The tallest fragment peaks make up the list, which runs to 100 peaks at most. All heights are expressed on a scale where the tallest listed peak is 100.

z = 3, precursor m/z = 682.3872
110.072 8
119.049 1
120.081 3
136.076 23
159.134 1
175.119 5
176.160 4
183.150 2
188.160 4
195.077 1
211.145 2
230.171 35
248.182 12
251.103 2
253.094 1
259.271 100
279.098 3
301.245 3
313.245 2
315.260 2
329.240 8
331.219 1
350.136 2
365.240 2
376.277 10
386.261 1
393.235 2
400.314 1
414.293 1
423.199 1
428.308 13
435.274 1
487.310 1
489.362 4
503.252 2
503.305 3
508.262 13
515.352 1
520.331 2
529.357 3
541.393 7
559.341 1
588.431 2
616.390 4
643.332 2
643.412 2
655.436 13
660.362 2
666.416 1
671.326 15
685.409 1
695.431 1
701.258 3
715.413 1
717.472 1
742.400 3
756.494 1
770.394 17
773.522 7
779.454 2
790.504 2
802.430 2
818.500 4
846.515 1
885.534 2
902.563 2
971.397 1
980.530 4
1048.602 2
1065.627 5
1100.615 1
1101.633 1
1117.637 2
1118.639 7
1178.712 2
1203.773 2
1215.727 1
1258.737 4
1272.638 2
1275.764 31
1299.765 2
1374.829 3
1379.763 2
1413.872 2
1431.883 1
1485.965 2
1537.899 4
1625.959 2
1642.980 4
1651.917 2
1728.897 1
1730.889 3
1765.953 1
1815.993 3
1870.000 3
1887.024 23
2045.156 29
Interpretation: [TMT6plex]-YDYVPLYEIQK[TMT6plex]R, 0.99
Modified residues: a TMT 6/10/11-plex tag on the N-terminus and a TMT 6/10/11-plex tag on K11
Elemental formula: C91[13C]8H151N19[15N]2O25
Theoretical neutral mass: 2044.1399 Da
Intensity explained: 41%
Cleavages seen: 9 of 11
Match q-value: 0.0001
Order taken from the database: I9-K11
What each peak is:
| m/z | ion |
|---|---|
| 175.119 | y_1 |
| 773.522 | y_4 |
| 902.563 | y_5 |
| 1065.627 | y_6 |
| 1178.712 | y_7 |
| 1275.764 | y_8 |
| 1374.829 | y_9 |
| 1537.899 | y_10 |
| 393.235 | b_1 |
| 508.262 | b_2 |
| 671.326 | b_3 |
| 770.394 | b_4 |
| 980.530 | b_6 |
| 1272.638 | b_8 |
| 515.352 | y_2-NH3 |
| 643.412 | y_3-NH3 |
| 756.494 | y_4-NH3 |
| 885.534 | y_5-NH3 |
| 1048.602 | y_6-NH3 |
| 1258.737 | y_8-NH3 |
| 365.240 | a_1 |
| 643.332 | a_3 |
| 742.400 | a_4 |
| 2045.156 | p |
| 503.252 | internal-PLYE |
| 136.076 | Imm-Y |
| 230.171 | tag ion |

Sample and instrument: Material from Bacillus subtilis PY79 was analysed. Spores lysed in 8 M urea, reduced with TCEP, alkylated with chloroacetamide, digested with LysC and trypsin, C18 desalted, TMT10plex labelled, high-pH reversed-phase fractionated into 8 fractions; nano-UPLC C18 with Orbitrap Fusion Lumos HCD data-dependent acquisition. Recorded for this sample: strain: PY79; material: mature spores; extract: high pH reversed-phase peptide fraction; fraction: 5. The proteins underwent trypsin digestion.